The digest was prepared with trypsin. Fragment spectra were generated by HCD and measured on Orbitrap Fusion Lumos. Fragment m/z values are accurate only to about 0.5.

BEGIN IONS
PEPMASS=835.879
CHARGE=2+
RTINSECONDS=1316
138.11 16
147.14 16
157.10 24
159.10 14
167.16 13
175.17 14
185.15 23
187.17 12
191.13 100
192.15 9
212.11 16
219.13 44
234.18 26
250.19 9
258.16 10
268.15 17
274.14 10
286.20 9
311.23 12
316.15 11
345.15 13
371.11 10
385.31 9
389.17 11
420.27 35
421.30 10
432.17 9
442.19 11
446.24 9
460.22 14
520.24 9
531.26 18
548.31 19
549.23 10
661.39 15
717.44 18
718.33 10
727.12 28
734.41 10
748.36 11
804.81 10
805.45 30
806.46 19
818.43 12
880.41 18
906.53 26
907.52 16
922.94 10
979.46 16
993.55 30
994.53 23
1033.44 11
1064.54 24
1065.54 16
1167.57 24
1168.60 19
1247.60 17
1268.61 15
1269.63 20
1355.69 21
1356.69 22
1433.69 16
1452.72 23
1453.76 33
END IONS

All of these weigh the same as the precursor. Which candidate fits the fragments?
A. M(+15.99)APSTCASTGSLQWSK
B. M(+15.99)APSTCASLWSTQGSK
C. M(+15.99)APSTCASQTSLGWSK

A - M(+15.99)APSTCASTGSLQWSK.

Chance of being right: 0.99
Assigned peaks:
mz,ion
147.14,y(1)
234.18,y(2)
420.27,y(3)
548.31,y(4)
661.39,y(5)
748.36,y(6)
805.45,y(7)
906.53,y(8)
993.55,y(9)
1064.54,y(10)
1167.57,y(11)
1268.61,y(12)
1355.69,y(13)
1452.72,y(14)
727.12,y(14)^2
219.13,b(2)
316.15,b(3)
531.26,y(4)-17
191.13,a(2)
159.10,W immonium
421.30,y(3) M+1
806.46,y(7) M+1
907.52,y(8) M+1
994.53,y(9) M+1
1065.54,y(10) M+1
1168.60,y(11) M+1
1356.69,y(13) M+1